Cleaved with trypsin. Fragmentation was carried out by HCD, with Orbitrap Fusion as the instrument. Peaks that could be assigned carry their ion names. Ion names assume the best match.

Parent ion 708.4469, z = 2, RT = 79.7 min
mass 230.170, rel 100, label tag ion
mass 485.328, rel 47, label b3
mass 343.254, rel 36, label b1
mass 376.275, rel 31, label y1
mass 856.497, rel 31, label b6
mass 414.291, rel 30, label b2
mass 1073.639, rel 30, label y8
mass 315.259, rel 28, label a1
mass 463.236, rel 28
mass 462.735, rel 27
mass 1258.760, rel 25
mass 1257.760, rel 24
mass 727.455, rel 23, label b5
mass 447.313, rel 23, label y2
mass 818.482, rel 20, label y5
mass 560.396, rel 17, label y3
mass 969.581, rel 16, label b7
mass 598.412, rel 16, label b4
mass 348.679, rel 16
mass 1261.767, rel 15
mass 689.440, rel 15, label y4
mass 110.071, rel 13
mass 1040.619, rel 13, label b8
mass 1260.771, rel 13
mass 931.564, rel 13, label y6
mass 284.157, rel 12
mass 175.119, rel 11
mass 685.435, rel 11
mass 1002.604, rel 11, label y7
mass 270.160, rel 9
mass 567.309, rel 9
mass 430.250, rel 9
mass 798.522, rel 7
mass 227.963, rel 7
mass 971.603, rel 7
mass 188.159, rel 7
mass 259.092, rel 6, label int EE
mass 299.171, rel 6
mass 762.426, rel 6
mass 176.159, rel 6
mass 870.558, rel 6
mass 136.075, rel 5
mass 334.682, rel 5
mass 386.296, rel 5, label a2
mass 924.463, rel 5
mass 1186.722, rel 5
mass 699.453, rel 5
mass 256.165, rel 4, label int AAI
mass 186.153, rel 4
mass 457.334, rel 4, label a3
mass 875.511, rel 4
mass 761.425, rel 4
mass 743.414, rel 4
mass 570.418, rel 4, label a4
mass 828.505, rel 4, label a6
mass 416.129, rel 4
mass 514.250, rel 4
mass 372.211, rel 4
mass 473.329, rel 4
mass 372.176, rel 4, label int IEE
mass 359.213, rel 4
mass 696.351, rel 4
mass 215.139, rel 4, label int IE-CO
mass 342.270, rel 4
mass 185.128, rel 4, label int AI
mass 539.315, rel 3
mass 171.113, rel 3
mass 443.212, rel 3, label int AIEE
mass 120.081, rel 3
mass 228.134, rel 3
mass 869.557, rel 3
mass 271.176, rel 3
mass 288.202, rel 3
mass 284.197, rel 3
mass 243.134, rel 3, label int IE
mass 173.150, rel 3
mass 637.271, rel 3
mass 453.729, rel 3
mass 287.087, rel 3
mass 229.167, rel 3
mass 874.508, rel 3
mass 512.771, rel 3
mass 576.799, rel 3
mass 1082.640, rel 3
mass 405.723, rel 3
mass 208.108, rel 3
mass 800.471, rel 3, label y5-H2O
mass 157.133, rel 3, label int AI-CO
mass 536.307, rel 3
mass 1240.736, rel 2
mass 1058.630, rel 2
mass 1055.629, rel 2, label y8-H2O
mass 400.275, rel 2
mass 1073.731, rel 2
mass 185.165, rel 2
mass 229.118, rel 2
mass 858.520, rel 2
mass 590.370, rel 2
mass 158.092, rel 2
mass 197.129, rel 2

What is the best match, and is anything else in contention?
[+229.1629]-IAAIEELAK[+229.1629] (0.99)

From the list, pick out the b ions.
b1, b2, b3, b4, b5, b6, b7 and b8.

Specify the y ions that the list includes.
y1, y2, y3, y4, y5, y6, y7 and y8.

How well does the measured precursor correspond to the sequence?
Since the calculated m/z is 708.4473, the error works out to -0.6 ppm.

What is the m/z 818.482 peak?
The ion observed at m/z 818.482 is y5. It represents the last 5 residues (EELAK), charge 1+.